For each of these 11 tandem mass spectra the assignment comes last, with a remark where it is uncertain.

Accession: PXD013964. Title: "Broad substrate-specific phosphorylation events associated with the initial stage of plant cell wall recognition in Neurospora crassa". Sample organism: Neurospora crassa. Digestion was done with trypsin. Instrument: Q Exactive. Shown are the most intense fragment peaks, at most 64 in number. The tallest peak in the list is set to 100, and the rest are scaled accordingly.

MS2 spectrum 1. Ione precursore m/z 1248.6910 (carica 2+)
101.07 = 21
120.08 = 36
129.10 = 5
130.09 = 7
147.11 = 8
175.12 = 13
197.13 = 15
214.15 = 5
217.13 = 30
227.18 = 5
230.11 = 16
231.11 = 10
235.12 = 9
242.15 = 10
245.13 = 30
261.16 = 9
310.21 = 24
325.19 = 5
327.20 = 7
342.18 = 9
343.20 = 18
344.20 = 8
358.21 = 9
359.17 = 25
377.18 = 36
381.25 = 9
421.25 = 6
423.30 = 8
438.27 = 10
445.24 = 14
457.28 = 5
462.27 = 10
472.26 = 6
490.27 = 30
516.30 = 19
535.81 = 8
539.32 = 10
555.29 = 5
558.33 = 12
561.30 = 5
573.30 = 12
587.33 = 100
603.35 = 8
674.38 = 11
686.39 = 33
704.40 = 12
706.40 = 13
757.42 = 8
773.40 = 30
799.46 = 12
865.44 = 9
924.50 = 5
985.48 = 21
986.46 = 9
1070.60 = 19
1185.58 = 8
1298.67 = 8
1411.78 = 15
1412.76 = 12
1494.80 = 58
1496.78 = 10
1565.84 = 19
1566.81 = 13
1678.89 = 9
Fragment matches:
101.07: Q immonium
120.08: F immonium
175.12: y1
197.13: int PV
214.15: int QI-CO
227.18: int II
230.11: int TQ
231.11: b2-H2O
242.15: int QI
310.21: int PVL
325.19: int TQI-H2O
343.20: int TQI
359.17: b3-H2O
377.18: b3
381.25: int LAPV
462.27: a4
472.26: b4-H2O
490.27: b4
516.30: y4
587.33: y5
603.35: b5
686.39: b6-H2O
704.40: b6
773.40: y7
799.46: b7-H2O
985.48: y9
1185.58: y11
1298.67: y12
1494.80: y14
1565.84: y15
What it could be: {"FTQIITILAPVLSLPDADAPLMR via the M+1 peak": "very strong"}
Neutral mass: 2495.367 Da (M+1 peak)

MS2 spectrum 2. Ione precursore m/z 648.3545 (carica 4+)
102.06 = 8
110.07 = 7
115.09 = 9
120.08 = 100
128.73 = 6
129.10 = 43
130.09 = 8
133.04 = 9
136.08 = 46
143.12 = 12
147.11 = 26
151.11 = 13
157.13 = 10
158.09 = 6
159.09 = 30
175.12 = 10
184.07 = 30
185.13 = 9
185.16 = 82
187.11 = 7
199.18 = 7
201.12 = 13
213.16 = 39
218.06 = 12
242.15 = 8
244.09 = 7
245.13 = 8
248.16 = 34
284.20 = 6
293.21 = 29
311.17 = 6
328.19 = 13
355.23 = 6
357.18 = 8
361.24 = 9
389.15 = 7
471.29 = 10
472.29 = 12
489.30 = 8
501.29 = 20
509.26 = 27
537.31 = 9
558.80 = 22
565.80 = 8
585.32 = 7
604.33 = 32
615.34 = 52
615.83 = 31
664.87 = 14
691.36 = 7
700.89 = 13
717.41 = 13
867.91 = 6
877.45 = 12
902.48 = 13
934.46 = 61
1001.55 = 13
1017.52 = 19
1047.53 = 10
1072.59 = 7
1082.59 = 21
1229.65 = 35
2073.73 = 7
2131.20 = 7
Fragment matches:
120.08: F immonium
129.10: y1-H2O
130.09: y1-NH3
133.04: C(cam) immonium
147.11: y1
157.13: int AI-CO
185.13: int AI
185.16: a2
213.16: b2
218.06: int GC[+57.0215]
242.15: int QI
244.09: int DQ
245.13: int PF
248.16: y2
328.19: b3
357.18: int LDQ
361.24: y3
389.15: int C[+57.0215]LD
471.29: y4-H2O
472.29: y4-NH3
489.30: y4
585.32: int PSRPF
604.33: y5
615.34: b11++
664.87: b12++
717.41: y6
877.45: y7
934.46: y8
1047.53: y9
1082.59: b10
1229.65: b11
What it could be: {"VLDPSRPFLGFVAAAIGC[+57.0215]LDQITK via the M+2 peak": "very strong"}
Neutral mass: 2589.389 Da (M+2 peak)

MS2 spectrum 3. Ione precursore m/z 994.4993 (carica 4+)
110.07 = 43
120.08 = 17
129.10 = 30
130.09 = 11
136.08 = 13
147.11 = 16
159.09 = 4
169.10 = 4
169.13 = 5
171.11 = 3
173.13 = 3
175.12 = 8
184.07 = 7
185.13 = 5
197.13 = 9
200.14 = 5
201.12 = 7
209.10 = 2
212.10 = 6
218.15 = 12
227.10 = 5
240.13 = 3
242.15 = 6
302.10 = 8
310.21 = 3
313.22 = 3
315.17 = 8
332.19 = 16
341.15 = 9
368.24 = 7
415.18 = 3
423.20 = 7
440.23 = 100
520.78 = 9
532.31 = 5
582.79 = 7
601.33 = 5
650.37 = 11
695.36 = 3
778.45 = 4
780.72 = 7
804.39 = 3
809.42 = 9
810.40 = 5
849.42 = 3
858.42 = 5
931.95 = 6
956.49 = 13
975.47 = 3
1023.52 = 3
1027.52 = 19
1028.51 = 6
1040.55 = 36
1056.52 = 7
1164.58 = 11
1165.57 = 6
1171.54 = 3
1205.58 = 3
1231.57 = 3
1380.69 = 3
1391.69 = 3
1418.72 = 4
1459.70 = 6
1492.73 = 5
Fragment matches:
110.07: H immonium
120.08: F immonium
129.10: y1-H2O
130.09: y1-NH3
136.08: Y immonium
147.11: y1
169.10: int AP
200.14: y2-H2O
201.12: y2-NH3
209.10: int HA
212.10: b4-NH3++
218.15: y2
227.10: int PE
315.17: y3-NH3
332.19: y3
341.15: int PEN
423.20: b4-NH3
440.23: b4
520.78: b9++
532.31: y5
582.79: y10++
601.33: int PLKFD
650.37: b6
695.36: y6
778.45: b7
809.42: y7
849.42: b15-H2O++
858.42: b15++
931.95: b16++
956.49: y8
975.47: b17++
1023.52: b9-NH3
1027.52: y9
1040.55: b9
1164.58: y10
1205.58: b21++
1380.69: b12
1391.69: y12
1492.73: y13
What it could be: {"RAPDPLKFDPENPTHFSFLEAATNLHAFNYSINAK via the M+2 peak": "moderate", "RAPDPLKFDPENPTHFSFLEAATN[+0.9840]LHAFNYSINAK via the M+1 peak": "very weak"}
Neutral mass: 3973.968 Da (M+2 peak)

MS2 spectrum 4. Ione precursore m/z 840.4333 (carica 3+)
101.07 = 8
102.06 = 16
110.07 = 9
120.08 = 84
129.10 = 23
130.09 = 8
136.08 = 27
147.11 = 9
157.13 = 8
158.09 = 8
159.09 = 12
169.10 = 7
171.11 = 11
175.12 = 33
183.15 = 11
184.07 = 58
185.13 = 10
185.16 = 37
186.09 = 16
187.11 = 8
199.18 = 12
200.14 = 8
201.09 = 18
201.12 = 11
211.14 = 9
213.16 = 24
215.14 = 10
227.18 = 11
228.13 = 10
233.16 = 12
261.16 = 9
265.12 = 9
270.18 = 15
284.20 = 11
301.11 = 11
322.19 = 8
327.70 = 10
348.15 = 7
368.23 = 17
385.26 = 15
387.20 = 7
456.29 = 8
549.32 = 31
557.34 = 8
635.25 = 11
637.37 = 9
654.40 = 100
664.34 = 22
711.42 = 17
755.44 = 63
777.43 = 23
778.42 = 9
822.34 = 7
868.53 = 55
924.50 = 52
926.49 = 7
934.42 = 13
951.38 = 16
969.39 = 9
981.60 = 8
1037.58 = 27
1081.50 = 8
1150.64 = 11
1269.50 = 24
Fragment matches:
102.06: E immonium
120.08: F immonium
158.09: y1-NH3
159.09: W immonium
169.10: int AP
171.11: int LG
175.12: y1
183.15: int PI-CO
185.16: a2
199.18: int LL-CO
201.09: int AE
211.14: int PI
213.16: b2
215.14: int LT
227.18: int LL
270.18: b3
327.70: y6++
348.15: int FAE
368.23: y3-NH3
385.26: y3
456.29: y4
557.34: y5
637.37: y6-NH3
654.40: y6
755.44: y7
868.53: y8
934.42: b8
981.60: y9
1081.50: b9
1150.64: y11-NH3
What it could be: {"VLGFSDEWFAEAAN[+0.9840]LLTPTAPIR": "weak", "VLGFSDEWFAEAANLLTPTAPIR via the M+1 peak": "very weak"}
Neutral mass: 2518.278 Da

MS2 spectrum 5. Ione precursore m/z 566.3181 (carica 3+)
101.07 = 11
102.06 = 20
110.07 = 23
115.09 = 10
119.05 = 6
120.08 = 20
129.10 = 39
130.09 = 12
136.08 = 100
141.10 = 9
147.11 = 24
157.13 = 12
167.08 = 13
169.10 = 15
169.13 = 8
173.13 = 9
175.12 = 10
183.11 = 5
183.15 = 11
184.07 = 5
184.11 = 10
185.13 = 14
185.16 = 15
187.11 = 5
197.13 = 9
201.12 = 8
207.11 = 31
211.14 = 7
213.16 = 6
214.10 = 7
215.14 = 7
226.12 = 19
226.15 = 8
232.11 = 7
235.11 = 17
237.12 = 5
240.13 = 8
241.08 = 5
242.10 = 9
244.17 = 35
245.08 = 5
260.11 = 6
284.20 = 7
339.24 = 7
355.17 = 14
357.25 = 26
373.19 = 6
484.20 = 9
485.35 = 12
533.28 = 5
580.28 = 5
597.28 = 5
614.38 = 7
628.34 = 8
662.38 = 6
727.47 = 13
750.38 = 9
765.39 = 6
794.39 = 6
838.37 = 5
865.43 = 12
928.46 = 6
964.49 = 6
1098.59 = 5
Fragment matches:
101.07: a1
102.06: E immonium
129.10: y1-H2O
130.09: y1-NH3
147.11: y1
232.11: a2
242.10: b2-H2O
260.11: b2
339.24: y3-H2O
357.25: y3
373.19: b3
485.35: y4
580.28: b5-H2O
614.38: y5
662.38: y11++
727.47: y6
838.37: b7-H2O
What it could be: {"QMLPQEELLEKPIK via the M+1 peak": "very strong"}
Neutral mass: 1695.932 Da (M+1 peak)

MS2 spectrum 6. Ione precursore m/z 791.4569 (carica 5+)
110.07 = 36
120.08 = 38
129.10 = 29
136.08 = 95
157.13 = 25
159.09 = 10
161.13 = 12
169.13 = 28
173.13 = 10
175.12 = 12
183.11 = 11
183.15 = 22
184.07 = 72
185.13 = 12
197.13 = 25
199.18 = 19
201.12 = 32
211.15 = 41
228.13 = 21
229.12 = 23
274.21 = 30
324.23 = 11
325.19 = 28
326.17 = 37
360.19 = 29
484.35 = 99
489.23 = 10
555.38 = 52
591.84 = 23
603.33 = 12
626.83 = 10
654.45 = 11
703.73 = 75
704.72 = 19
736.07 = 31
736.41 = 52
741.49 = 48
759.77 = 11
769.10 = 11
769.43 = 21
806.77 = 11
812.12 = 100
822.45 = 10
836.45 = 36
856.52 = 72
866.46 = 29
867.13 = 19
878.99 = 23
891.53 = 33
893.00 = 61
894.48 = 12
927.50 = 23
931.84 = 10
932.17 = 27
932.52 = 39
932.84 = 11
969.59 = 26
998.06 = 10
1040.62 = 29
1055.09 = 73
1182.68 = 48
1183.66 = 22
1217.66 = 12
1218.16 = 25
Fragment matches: none
What it could be: none found
Neutral mass: 3952.248 Da

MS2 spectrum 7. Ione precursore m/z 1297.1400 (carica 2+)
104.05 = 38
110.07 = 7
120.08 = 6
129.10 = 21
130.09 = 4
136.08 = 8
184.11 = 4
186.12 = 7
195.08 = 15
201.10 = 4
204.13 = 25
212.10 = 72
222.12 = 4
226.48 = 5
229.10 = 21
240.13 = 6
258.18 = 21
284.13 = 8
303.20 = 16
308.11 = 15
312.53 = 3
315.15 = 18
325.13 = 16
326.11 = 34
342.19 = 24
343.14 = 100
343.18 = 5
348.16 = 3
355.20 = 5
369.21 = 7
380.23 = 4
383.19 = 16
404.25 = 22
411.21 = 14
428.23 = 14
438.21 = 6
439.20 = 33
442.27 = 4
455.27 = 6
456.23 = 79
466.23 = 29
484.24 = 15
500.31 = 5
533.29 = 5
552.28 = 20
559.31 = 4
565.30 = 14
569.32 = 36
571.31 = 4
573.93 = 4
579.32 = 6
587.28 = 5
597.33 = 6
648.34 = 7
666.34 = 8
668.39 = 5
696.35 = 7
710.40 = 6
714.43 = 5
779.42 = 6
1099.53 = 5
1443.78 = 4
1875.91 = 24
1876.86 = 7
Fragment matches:
104.05: M immonium
110.07: H immonium
120.08: F immonium
129.10: y1-H2O
130.09: y1-NH3
136.08: Y immonium
184.11: a2
186.12: y2-H2O
195.08: b2-NH3
201.10: int PM-CO
204.13: y2
212.10: b2
229.10: int PM
303.20: y3
315.15: a3
325.13: b3-H2O
326.11: b3-NH3
342.19: int PMI
343.14: b3
404.25: y4
428.23: a4
438.21: b4-H2O
439.20: b4-NH3
455.27: int PMII
456.23: b4
533.29: y5
552.28: b5-NH3
569.32: b5
696.35: y6
1099.53: y10
What it could be: {"NPMIIVGSGVTDHGDANAFYETVGK via the M+1 peak": "strong"}
Neutral mass: 2592.265 Da (M+1 peak)

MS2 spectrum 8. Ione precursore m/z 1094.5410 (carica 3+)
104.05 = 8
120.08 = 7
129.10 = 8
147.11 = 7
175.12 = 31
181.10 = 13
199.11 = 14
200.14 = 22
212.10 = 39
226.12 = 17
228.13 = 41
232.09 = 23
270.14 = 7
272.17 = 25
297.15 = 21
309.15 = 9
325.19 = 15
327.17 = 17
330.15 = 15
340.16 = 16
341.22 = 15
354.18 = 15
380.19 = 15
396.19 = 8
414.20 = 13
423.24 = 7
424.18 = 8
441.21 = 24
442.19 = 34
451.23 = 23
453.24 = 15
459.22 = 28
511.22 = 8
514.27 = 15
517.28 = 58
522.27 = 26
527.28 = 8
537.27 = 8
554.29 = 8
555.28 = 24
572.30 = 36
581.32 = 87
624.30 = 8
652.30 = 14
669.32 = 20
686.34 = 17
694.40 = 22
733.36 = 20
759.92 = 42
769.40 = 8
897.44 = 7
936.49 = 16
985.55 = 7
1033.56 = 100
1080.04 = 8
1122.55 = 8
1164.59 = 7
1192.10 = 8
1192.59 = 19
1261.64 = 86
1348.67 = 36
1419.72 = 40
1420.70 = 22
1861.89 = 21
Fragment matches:
104.05: M immonium
175.12: y1
181.10: int PT-H2O
199.11: int PT
200.14: int LN-CO
212.10: int NP
226.12: int PAG
228.13: int LN
232.09: b3
270.14: int APT
297.15: int PGAA
309.15: int PNP
325.19: int INP
327.17: b4-H2O
330.15: int PTM
340.16: int NPAG
341.22: int LNI
380.19: int PNPA
441.21: b5-H2O
442.19: b5-NH3
451.23: int PAGPGA
453.24: int PGGQL
459.22: b5
514.27: int PTMIA
517.28: y10++
554.29: b6-H2O
555.28: b6-NH3
572.30: b6
581.32: y5
669.32: b7-NH3
686.34: b7
694.40: y6
897.44: b9
936.49: y9
1033.56: y10
1122.55: b12
1164.59: y11
1192.10: y25++
1261.64: y12
1348.67: y13
1419.72: y14
What it could be: {"SGSLNINPNPAGPGAAPTMIASPMPGGQLPATHR via the M+2 peak": "strong"}
Neutral mass: 3280.601 Da (M+2 peak)

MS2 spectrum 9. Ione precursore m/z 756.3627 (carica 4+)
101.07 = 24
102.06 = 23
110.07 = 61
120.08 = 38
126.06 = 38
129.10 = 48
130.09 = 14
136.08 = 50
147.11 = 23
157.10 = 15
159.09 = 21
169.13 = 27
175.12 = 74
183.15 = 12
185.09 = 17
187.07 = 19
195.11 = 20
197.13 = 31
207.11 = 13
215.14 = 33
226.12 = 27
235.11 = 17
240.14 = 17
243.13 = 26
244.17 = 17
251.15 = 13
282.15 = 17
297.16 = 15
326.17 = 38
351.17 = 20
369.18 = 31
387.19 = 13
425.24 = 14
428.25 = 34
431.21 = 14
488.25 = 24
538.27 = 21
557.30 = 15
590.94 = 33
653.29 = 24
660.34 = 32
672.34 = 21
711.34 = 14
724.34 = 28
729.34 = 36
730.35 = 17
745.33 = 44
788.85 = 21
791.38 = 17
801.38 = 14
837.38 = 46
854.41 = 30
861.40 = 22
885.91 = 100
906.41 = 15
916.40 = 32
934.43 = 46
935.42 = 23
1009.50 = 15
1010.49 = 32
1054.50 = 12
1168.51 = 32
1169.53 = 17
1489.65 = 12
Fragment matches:
102.06: E immonium
110.07: H immonium
120.08: F immonium
136.08: Y immonium
157.10: int PS-CO
159.09: W immonium
169.13: int PV-CO
175.12: y1
185.09: int PS
187.07: int EG
195.11: int PP
197.13: int PV
215.14: a2
243.13: b2
282.15: b3-H2O
326.17: int PVE
369.18: int PSPS
387.19: int EGTV
425.24: int PVEV
431.21: y6++
538.27: y4
590.94: y15+++
653.29: y10++
711.34: b7-H2O
724.34: y5
729.34: b7
745.33: y12++
788.85: y13++
837.38: y14++
861.40: y6
885.91: y15++
934.43: y16++
1054.50: b10
1168.51: y9
1489.65: y12
What it could be: {"IEGTVNDPVEVPPPSPSHGSYHWTFDR via the M+2 peak": "very strong"}
Neutral mass: 3021.422 Da (M+2 peak)

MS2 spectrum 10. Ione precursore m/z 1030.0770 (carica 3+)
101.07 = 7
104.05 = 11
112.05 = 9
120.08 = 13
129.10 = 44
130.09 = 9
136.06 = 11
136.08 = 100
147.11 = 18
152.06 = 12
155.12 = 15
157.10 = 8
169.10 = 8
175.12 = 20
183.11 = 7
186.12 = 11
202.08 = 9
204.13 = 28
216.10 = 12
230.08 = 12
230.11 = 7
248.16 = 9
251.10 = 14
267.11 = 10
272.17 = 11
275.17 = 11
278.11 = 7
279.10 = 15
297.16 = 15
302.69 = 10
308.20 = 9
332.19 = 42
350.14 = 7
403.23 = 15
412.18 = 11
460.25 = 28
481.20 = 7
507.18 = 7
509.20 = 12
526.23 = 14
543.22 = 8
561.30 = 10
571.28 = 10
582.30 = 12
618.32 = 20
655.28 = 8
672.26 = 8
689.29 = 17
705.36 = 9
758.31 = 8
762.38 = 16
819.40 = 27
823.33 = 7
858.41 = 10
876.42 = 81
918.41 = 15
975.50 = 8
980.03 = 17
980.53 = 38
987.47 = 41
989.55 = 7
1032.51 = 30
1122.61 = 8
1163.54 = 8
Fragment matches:
104.05: M immonium
129.10: y1-H2O
130.09: y1-NH3
136.08: Y immonium
147.11: y1
157.10: int GV
183.11: b2-H3PO4
186.12: y2-H2O
202.08: int NS
204.13: y2
216.10: int GTG
230.08: int ND
230.11: int TGA
251.10: int YS
275.17: y3
278.11: int NY
279.10: int YD
297.16: b3-H3PO4
332.19: y4
350.14: int AYD
403.23: y5
412.18: b4-H3PO4
460.25: y6
507.18: int NDNY
526.23: b5-H3PO4
561.30: y7
618.32: y8
689.29: b6-H3PO4
705.36: y9
762.38: y10
819.40: y11
858.41: y12-H2O
876.42: y12
975.50: y13
1032.51: y14
1163.54: y15
What it could be: {"S[+79.9663]INDNYSYNSSSAYDYMGVGGGSGTGAGAGK via the M+1 peak": "strong", "SINDNYSYN[+0.9840]S[+79.9663]SSAYDYMGVGGGSGTGAGAGK": "very weak"}
Neutral mass: 3087.209 Da (M+1 peak)

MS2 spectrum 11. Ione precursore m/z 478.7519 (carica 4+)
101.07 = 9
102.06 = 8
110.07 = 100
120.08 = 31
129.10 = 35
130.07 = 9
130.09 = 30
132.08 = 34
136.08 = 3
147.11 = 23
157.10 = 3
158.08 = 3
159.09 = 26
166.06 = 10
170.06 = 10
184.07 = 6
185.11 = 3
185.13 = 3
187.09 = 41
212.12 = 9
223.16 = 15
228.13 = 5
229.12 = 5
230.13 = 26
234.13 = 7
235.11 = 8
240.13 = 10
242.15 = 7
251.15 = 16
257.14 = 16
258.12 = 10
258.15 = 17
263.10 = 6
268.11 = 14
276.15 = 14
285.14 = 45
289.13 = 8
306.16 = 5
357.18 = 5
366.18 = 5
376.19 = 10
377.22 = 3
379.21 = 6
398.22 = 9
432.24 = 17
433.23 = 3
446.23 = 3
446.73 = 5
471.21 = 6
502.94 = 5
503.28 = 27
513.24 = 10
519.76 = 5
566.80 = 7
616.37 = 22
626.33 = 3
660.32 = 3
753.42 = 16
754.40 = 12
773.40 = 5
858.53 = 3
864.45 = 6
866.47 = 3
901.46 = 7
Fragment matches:
101.07: Q immonium
102.06: E immonium
110.07: H immonium
120.08: F immonium
129.10: y1-H2O
130.07: y2-NH3++
130.09: y1-NH3
147.11: y1
157.10: int GV
159.09: W immonium
185.13: int LA
223.16: int HI-CO
228.13: int AGV
229.12: int ID
230.13: a2
235.11: int DF-CO
242.15: int LQ
251.15: int HI
257.14: int FH-CO
258.12: b2
258.15: y2-H2O
263.10: int DF
276.15: y2
285.14: int FH
357.18: int AGVE
366.18: int HID
376.19: int IDF
377.22: y7++
379.21: int LQH
398.22: int FHI
432.24: y4
471.21: int WFH
502.94: y13+++
503.28: y5
513.24: int FHID
616.37: y6
753.42: y7
864.45: y8-NH3
What it could be: {"AWFHIDFLQHLAGVEK via the M+1 peak": "strong", "AWFHIDFLQ[+0.9840]HLAGVEK": "very weak"}
Neutral mass: 1910.978 Da (M+1 peak)